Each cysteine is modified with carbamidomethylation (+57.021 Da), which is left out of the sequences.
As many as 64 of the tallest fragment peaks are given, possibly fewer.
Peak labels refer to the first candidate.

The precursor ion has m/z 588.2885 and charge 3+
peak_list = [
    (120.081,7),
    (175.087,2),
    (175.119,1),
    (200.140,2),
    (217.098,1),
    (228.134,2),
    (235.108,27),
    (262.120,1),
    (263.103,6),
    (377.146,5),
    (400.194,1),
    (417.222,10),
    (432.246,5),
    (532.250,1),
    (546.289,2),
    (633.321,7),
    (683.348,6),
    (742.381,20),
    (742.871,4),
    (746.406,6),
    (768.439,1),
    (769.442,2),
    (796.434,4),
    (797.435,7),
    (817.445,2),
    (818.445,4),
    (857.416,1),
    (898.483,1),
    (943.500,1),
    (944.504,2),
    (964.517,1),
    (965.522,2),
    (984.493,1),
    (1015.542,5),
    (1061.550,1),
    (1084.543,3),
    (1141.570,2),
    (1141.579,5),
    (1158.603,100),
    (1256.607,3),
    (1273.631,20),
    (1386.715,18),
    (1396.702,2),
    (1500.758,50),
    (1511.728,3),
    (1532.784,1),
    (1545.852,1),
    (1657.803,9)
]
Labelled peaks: y(1) +R 175.119; y(3) +NQ 417.222; y(4) +D 532.250; y(6) +PI 742.381; y(7) +R 898.483; y(8) +Y 1061.550; y(9) +P 1158.603; y(10) +D 1273.631; y(11) +L 1386.715; y(12) +N 1500.758; b(2) +DF 263.103; b(3) +N 377.146; y(3)-NH3 400.194; y(9)-NH3 1141.579; y(10)-NH3 1256.607; a(2) 235.108; int(NL-CO) 200.140; int(NL) 228.134; int(FN) 262.120; immonium F 120.081
Interpretation: DFNLDPYRPIDNQR
Reliability: 0.99
Other possibilities: n/a
Modified residues: none
Elemental formula: C77H115N23O25
Monoisotopic mass: 1761.8434 Da
Error: +0.1 ppm
Intensity explained: 76%
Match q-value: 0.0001
From protein: Protein argonaute-2-like (LOC113497680, A0A7E5VYF7)
Residues: 472-485
Species: Trichoplusia ni
Measured neutral mass: 1761.844 Da

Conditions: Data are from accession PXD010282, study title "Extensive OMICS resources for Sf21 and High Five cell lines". Organisms in this study: Spodoptera frugiperda and Trichoplusia ni. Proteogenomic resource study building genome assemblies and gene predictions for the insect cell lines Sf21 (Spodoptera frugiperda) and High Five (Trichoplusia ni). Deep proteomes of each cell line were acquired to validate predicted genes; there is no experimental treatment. The sample: strain: High Five; material: cells; extract: tryptic peptides, high pH reversed-phase prefractionated; method: MaxQuant Andromeda peak list, HCD FTMS. Proteolytic enzyme: trypsin. Where isotope peaks gave a fragment's charge, it was converted to its singly charged m/z.